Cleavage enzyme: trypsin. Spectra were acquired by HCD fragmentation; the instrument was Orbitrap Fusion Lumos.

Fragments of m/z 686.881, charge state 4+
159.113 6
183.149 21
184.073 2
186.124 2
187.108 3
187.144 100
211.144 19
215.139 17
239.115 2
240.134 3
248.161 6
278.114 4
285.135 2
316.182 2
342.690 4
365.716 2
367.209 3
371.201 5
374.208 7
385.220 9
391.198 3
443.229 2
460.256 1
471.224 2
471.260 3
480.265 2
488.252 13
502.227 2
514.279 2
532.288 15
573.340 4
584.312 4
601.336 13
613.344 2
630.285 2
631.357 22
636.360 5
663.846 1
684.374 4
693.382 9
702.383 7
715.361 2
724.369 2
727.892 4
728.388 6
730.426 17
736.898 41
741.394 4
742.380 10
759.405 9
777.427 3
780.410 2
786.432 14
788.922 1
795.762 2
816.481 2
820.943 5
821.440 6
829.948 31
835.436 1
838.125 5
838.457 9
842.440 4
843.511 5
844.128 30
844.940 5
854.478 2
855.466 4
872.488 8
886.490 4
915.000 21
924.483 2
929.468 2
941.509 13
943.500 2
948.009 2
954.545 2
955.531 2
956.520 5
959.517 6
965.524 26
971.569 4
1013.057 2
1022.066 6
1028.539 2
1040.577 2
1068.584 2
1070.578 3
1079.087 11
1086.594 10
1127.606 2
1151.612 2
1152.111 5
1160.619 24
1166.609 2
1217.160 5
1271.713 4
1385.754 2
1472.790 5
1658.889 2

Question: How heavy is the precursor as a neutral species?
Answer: Neutral mass: 2743.495 Da; formula: (m/z − 1.00728) × 4.

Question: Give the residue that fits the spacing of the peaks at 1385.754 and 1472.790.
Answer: Between the peaks lies a gap of 87.036, matching serine (S), for which the residue mass is 87.032.

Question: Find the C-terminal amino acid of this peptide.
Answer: K = lysine.

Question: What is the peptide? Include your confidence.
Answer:
#1 TIPLYNLTGLSVSNGKDQLVVFHTK (0.99)

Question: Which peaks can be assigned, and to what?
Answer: 187.14 a2 | 736.90 y13^2 | 844.13 y23^3 | 965.52 y18^2 | 1160.62 y21^2 | 631.36 y5 | 183.15 IP-28 internal | 915.00 y17^2 | 211.14 IP internal | 730.43 y6 | 215.14 b2 | 532.29 y4 | 786.43 y14^2 | 488.25 PLYN internal | 601.34 PLYNL internal | 1079.09 y20^2 | 1086.59 y9 | 693.38 y12^2 | 385.22 y3 | 702.38 b6 | 374.21 PLY internal | 248.16 y2 | 821.44 b16-17^2 | 1022.07 y19^2 | 728.39 y13-17^2 | 159.11 SV-28 internal | 1472.79 y13 | 1152.11 y21-17^2 | 636.36 y11^2 | 1217.16 y22^2 | 843.51 y7 | 886.49 y16^2 | 727.89 y13-18^2 | 684.37 b6-18 | 1271.71 y11 | 278.11 YN internal | 971.57 y8 | 1070.58 y20-17^2 | 391.20 LYN internal | 187.11 SV internal | 777.43 y14-18^2 | 367.21 y3-18 | 285.14 FH internal | 1151.61 y21-18^2 | 954.55 y8-17 | 1385.75 y12 | 514.28 y4-18 | 186.12 GK internal | 613.34 y5-18 | 316.18 y5^2 | 955.53 b9-18 | 239.12 HT internal | 365.72 y6^2 | 1013.06 y19-18^2 | 1068.58 y9-18

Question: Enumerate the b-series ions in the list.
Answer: b2 and b6.

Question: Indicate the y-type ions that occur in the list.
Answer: y2, y3, y4, y5, y6, y7, y8, y9, y11, y12, y13, y14, y16, y17, y18, y19, y20, y21, y22 and y23.

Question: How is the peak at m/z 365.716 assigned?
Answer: Ion: y6^2. m/z: 365.716. Corresponds to the last 6 residues (VVFHTK), charge 2+.